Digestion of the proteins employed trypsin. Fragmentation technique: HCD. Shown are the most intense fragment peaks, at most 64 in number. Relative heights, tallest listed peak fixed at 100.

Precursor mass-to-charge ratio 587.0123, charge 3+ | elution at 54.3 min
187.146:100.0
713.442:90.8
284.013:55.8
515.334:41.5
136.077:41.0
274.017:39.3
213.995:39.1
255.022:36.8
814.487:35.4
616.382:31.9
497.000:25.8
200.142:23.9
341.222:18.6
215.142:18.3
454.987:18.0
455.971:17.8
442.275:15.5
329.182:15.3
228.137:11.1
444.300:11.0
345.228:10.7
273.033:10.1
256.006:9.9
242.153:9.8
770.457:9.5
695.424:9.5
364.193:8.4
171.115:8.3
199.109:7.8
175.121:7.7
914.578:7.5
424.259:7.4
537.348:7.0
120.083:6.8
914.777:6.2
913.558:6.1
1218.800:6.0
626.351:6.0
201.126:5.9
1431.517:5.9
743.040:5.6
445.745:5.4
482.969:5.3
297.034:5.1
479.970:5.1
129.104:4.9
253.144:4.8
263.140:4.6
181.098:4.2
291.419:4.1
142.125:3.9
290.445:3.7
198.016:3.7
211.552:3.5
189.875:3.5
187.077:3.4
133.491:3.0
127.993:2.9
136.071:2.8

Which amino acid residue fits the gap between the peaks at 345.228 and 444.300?
Spacing 99.072 -> valine (V), residue mass 99.068.

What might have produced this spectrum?
* TINILQYVTPTAVGIR (prob. 99%)

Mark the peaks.
| m/z | ion |
|---|---|
| 175.12 | y1 |
| 345.23 | y3 |
| 444.30 | y4 |
| 515.33 | y5 |
| 616.38 | y6 |
| 713.44 | y7 |
| 814.49 | y8 |
| 913.56 | y9 |
| 215.14 | b2 |
| 329.18 | b3 |
| 442.28 | b4 |
| 695.42 | y7-H2O |
| 424.26 | b4-H2O |
| 537.35 | b5-H2O |
| 187.15 | a2 |
| 171.12 | int. AV |
| 181.10 | int. TP-H2O |
| 199.11 | int. TP |
| 200.14 | int. IN-CO |
| 201.13 | int. VT |
| 228.14 | int. IN |
| 242.15 | int. LQ |
| 263.14 | int. YV |
| 341.22 | int. INI |
| 364.19 | int. YVT |
| 136.08 | imm(Y) |